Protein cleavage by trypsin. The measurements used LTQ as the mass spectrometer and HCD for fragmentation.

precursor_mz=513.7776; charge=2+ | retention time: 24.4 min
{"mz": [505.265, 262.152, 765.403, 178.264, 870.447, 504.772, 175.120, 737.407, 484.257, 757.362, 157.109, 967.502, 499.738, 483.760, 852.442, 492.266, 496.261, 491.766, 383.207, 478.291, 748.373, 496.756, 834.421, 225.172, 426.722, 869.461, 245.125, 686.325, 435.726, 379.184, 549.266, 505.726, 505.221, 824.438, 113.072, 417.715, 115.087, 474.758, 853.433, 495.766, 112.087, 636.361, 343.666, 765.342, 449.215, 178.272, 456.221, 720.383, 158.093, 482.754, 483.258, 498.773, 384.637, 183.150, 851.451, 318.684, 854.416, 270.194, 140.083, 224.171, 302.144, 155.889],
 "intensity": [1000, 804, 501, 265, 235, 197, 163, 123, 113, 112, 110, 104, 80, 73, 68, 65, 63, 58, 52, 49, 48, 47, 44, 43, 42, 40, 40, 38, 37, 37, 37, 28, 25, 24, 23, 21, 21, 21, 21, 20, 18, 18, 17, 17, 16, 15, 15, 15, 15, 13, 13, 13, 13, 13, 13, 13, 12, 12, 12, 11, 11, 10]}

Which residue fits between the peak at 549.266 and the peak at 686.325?
The peaks are 137.059 apart, matching histidine (H) with residue mass 137.059.

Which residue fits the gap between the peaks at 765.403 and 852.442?
The residue mass of serine (S) is 87.032, which matches the gap of 87.039.

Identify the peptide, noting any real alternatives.
RIAHGTESR (0.99)

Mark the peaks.
* 112.087 = immonium R-NH3
* 157.109 = y1-H2O
* 158.093 = y1-NH3
* 175.120 = y1
* 245.125 = y2-NH3
* 262.152 = y2
* 270.194 = b2
* 318.684 = b6²⁺
* 343.666 = y6²⁺
* 379.184 = y7²⁺
* 383.207 = b7²⁺
* 417.715 = b8-H2O²⁺
* 426.722 = b8²⁺
* 435.726 = y8²⁺
* 478.291 = b4
* 504.772 = precursor-H2O²⁺
* 505.265 = precursor-NH3²⁺
* 549.266 = y5
* 636.361 = b6
* 686.325 = y6
* 737.407 = a7
* 748.373 = b7-NH3
* 757.362 = y7
* 765.403 = b7
* 824.438 = a8
* 834.421 = b8-H2O
* 852.442 = b8
* 870.447 = y8